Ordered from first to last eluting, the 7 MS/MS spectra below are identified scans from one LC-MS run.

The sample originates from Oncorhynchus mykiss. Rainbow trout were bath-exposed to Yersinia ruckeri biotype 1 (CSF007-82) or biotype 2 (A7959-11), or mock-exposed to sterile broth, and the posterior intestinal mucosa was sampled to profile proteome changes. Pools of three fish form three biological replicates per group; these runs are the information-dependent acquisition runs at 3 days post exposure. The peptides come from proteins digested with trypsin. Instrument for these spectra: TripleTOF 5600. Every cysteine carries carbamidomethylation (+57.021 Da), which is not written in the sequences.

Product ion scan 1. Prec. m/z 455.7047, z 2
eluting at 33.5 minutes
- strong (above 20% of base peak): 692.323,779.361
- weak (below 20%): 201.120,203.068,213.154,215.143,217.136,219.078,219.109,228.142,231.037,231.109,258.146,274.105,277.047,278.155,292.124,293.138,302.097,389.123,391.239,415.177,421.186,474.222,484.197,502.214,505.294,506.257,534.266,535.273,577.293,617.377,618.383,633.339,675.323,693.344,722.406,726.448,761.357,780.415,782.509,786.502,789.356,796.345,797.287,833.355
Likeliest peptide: MSDADLMK
Confidence: 99%
Molecular formula: C36H63N9O14S2; Explained intensity: 60%
Ions assigned:
* 219.078 = b2
* 278.155 = y2
* 302.097 = DAD internal
* 391.239 = y3
* 415.177 = DADL internal
* 506.257 = y4
* 577.293 = y5
* 692.323 = y6
* 761.357 = y7-H2O
* 779.361 = y7

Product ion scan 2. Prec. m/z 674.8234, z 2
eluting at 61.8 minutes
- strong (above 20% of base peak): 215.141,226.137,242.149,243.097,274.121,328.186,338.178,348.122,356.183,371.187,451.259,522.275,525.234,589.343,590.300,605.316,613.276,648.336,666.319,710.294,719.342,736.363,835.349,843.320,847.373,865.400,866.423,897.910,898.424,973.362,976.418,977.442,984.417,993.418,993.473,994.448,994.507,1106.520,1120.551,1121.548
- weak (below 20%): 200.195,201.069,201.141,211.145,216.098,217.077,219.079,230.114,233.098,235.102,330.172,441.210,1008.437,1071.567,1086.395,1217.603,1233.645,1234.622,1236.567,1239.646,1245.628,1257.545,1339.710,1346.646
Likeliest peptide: [Acetyl]-AEIQEMSELEK
Confidence: 98%
Molecular formula: C56H93N13O23S; Explained intensity: 39%
Ions assigned:
* 243.097 = b2
* 328.186 = a3
* 348.122 = EMS internal
* 356.183 = b3
* 605.316 = y5
* 613.276 = b5
* 719.342 = y6-NH3
* 736.363 = y6
* 847.373 = y7-H2O
* 865.400 = y7
* 976.418 = y8-NH3
* 993.473 = y8
* 1106.520 = y9

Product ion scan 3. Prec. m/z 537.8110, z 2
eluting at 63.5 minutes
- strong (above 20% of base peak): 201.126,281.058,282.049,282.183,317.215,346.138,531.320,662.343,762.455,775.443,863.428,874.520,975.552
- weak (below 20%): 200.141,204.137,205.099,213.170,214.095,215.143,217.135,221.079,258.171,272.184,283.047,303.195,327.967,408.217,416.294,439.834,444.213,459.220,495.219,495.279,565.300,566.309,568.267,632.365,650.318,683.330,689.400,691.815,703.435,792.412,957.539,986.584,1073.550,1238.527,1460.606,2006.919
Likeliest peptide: VTVIMDVLGK
Confidence: 90%
Molecular formula: C48H87N11O14S; Explained intensity: 43%; Protein's organism: Oncorhynchus mykiss
Ions assigned:
* 201.126 = b2
* 204.137 = y2
* 282.183 = b3-H2O
* 317.215 = y3
* 416.294 = y4
* 531.320 = y5
* 662.343 = y6
* 775.443 = y7
* 874.520 = y8
* 957.539 = y9-H2O
* 975.552 = y9

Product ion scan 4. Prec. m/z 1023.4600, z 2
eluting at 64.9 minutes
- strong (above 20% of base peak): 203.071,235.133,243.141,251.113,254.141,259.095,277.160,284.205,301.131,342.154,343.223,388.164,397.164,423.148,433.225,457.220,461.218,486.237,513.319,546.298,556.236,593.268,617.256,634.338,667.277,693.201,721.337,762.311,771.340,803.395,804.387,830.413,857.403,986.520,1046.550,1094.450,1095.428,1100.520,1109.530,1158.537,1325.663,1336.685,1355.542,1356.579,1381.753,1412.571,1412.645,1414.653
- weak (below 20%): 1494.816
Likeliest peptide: YLVEEGNFMCQELEER
Confidence: 90%
Molecular formula: C87H132N22O31S2; Explained intensity: 24%
Ions assigned:
* 277.160 = b2
* 546.298 = y4
* 762.311 = y12-H2O^2
* 771.340 = y12^2
* 803.395 = y6
* 1094.450 = y8
* 1412.571 = y11

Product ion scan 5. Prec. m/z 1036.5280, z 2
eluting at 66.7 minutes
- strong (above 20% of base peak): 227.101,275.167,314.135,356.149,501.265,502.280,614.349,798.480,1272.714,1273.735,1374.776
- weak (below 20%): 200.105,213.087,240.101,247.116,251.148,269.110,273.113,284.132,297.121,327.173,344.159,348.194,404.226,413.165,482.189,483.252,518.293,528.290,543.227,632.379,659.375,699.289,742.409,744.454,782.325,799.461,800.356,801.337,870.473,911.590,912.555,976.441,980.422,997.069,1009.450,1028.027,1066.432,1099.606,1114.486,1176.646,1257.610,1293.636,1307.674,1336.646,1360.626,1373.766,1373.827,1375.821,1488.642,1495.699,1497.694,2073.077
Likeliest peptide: SPEEGAQTPTYLALLPEGAK
Confidence: 90%
Molecular formula: C92H146N22O32; Explained intensity: 42%
Ions assigned:
* 275.167 = y3
* 314.135 = b3
* 348.194 = YLA internal
* 413.165 = PEEG internal
* 482.189 = b5-H2O
* 483.252 = y5-H2O
* 501.265 = y5
* 614.349 = y6
* 659.375 = PTYLAL internal
* 699.289 = b7
* 742.409 = y14-H2O^2
* 782.325 = b8-H2O
* 798.480 = y8
* 800.356 = b8
* 980.422 = b10-H2O
* 1028.027 = p-NH3^2
* 1272.714 = y12
* 1373.766 = y13

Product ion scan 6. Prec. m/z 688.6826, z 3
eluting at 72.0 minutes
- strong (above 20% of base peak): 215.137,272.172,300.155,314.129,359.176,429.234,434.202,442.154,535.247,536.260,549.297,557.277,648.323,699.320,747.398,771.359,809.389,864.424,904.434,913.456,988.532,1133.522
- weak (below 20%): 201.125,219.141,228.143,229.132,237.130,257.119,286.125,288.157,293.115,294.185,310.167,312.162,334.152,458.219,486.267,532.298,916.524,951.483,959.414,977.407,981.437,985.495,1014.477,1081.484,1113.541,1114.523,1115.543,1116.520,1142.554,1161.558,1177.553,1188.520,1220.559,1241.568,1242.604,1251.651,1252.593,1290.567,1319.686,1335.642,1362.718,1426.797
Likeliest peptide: ALDAFDADGTVGAIVLTGSDR
Confidence: 90%
Molecular formula: C88H142N24O33; Explained intensity: 33%; Protein's organism: Oncorhynchus mykiss
Ions assigned:
* 300.155 = b3
* 434.202 = y4
* 486.267 = y10-NH3^2
* 535.247 = y5
* 648.323 = y6
* 747.398 = y7
* 959.414 = b10-H2O
* 977.407 = b10
* 988.532 = y10
* 1133.522 = b12

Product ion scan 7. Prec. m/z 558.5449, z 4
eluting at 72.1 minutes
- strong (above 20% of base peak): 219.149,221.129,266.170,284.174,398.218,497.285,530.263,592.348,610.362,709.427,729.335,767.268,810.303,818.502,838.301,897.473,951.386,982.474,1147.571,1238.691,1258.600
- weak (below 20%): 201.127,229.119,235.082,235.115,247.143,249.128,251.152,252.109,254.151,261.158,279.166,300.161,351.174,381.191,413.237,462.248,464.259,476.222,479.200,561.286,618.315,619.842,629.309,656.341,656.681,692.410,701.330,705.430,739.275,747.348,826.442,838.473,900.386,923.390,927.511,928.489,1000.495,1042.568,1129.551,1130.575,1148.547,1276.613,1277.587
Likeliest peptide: FVEGYFIHPVGFEVLVNHK
Confidence: 99%
Molecular formula: C109H155N25O26; Explained intensity: 38%
Ions assigned:
* 219.149 = a2
* 247.143 = b2
* 284.174 = y2
* 351.174 = VNH internal
* 381.191 = y3-NH3
* 398.218 = y3
* 464.259 = LVNH internal
* 497.285 = y4
* 610.362 = y5
* 619.842 = y11^2
* 692.410 = y6-NH3
* 709.427 = y6
* 838.473 = y7
* 928.489 = y16^2
* 1042.568 = y9
* 1238.691 = y11